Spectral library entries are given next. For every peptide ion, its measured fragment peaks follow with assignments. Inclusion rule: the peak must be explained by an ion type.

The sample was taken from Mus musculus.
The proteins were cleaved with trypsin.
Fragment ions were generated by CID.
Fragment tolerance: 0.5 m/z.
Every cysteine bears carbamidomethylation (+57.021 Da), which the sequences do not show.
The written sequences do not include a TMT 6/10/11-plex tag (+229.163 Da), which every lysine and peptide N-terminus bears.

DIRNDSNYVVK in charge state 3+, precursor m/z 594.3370
938.49 (438) = y6+
738.13 (51) = y4+ isotope
737.23 (113) = y4+
718.93 (999) = y10++
703.24 (173) = b10++
653.77 (322) = b9++
604.40 (257) = b8++
588.39 (884) = precursor-H2O+++
584.50 (89) = y8++
574.36 (307) = y3+
522.62 (215) = b7++
476.25 (41) = y2+ isotope
475.25 (371) = y2+
465.77 (106) = b6++
422.30 (911) = b5++
376.28 (206) = y1+
345.29 (329) = b1+
ID confidence: 0.99